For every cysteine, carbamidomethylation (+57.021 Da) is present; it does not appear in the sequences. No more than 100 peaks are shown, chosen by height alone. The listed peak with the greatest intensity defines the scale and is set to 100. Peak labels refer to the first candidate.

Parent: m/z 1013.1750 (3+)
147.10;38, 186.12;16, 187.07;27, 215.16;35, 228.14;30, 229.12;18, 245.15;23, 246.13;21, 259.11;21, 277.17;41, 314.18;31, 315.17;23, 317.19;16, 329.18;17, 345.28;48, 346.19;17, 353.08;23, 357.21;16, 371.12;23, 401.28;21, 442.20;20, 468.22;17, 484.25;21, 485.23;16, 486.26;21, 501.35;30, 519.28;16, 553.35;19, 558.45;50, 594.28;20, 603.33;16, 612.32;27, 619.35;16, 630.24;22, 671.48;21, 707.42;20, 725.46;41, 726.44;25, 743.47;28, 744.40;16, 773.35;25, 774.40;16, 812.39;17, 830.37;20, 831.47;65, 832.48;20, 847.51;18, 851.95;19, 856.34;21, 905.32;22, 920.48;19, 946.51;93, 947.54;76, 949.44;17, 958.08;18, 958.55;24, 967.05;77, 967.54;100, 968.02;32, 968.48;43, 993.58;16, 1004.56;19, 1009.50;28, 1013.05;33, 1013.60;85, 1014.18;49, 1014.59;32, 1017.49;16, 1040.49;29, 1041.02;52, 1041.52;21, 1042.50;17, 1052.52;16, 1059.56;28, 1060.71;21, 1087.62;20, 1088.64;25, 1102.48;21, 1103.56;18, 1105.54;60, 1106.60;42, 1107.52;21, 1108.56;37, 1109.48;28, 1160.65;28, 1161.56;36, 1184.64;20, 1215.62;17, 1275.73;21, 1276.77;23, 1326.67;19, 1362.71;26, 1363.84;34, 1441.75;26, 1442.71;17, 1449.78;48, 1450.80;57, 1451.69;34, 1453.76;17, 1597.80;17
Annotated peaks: 946.51 = y(9); 967.05 = y(19)^2+; 831.47 = y(8); 1105.54 = b(10); 558.45 = y(6); 345.28 = y(3); 1449.78 = y(14); 1106.60 = b(10) 13C; 725.46 = y(14)^2+; 147.10 = y(1); 215.16 = b(2); 314.18 = b(3); 228.14 = y(2)-H2O; 501.35 = y(5); 1040.49 = y(20)^2+; 1160.65 = y(11); 1059.56 = y(10); 743.47 = b(7); 187.07 = a(2); 612.32 = b(6)-H2O; 1362.71 = y(13); 958.55 = b(9); 630.24 = b(6); 1275.73 = y(12); 671.48 = y(7); 1060.71 = y(10) 13C; 832.48 = y(8) 13C; 830.37 = b(8); 442.20 = b(4); 1087.62 = b(10)-H2O; 812.39 = b(8)-H2O; 744.40 = b(7) 13C
Best candidate: DVVQSTLSQFPGSELSSDTIDCLGGVVVK
Probability: 99%
Explained intensity: 38%
From protein: A-type ATP synthase subunit E (atpE, A9A2R1)
Residues: 135-163
Protein's organism: Nitrosopumilus maritimus

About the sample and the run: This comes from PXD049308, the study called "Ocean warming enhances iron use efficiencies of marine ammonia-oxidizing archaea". Taxon: Nitrosopumilus maritimus SCM1. The sample: strain: SCM1; material: whole cells; medium: trace metal clean medium with 1 mM ammonia. Proteolysis was carried out with trypsin. Instrument = Orbitrap Fusion. The fragment scans are low resolution (about ±0.5 m/z).